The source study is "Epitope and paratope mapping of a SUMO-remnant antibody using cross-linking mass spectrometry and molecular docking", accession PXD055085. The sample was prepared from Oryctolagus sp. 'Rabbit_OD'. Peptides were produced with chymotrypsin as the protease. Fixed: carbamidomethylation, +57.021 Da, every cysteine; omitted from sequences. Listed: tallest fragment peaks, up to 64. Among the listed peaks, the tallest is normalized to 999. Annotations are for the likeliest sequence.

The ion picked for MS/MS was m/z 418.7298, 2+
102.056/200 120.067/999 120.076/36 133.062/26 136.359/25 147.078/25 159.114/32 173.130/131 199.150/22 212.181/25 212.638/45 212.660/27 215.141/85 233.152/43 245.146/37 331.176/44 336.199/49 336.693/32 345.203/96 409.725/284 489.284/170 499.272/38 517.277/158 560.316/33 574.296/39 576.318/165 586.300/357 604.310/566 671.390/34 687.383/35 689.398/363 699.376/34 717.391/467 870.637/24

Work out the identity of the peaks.
120.067 (y1); 233.152 (y2); 331.176 (b3); 517.277 (b5); 604.310 (b6); 717.391 (b7); 102.056 (y1-H2O); 215.141 (y2-H2O); 586.300 (b6-H2O); 147.078 (a2); 489.284 (a5); 576.318 (a6); 689.398 (a7); 409.725 (p-H2O++)

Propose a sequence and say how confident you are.
1. SSRSVSLT (99%)

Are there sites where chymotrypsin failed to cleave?
The missed-cleavage count is 1, with no cut after L7.

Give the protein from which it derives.
Ig gamma chain C region (P01870, Oryctolagus cuniculus), residues 235 to 242 (other genes whose proteins hold it: 1).

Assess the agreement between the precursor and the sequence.
With a calculated m/z of 418.7272, the error comes to +6.1 ppm.